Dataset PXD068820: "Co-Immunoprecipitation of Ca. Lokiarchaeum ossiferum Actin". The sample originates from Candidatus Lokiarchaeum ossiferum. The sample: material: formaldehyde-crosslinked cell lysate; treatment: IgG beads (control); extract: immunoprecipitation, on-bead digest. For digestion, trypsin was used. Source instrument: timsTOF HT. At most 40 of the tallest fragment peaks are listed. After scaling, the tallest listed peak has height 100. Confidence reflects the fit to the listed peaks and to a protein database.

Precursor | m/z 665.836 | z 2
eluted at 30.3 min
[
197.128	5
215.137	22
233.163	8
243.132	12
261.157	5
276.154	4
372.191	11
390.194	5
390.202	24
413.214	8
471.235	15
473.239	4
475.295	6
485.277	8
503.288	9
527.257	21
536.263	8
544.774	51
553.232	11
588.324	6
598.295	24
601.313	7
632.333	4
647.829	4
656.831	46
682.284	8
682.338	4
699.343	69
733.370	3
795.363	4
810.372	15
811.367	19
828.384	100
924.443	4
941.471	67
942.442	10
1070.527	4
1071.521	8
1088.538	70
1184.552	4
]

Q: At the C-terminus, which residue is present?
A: K = lysine.

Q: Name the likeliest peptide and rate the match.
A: EIFLETANHEK
Posterior probability: 0.99

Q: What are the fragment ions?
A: 828.384 y7 | 1088.538 y9 | 699.343 y6 | 941.471 y8 | 544.774 y9 2+ | 656.831 prec-H2O 2+ | 598.295 y5 | 390.202 b3 | 215.137 a2 | 527.257 y4 | 811.367 y7-NH3 | 471.235 y8 2+ | 810.372 y7-H2O | 243.132 b2 | 372.191 b3-H2O | 503.288 b4 | 1071.521 y9-NH3 | 233.163 IF-CO internal | 485.277 b4-H2O | 536.263 y9-NH3 2+ | 413.214 y3 | 601.313 y10 2+ | 261.157 IF internal | 1184.552 b10 | 924.443 y8-NH3 | 632.333 b5 | 1070.527 y9-H2O | 276.154 y2 | 733.370 b6

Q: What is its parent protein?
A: Ferritin-like diiron domain-containing protein (NEF87_002171, A0ABY6HTK6), residues 56 to 66.

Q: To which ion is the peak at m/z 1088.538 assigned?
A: The identity of the m/z 1088.538 peak is y9: the last 9 residues (FLETANHEK), charge 1+.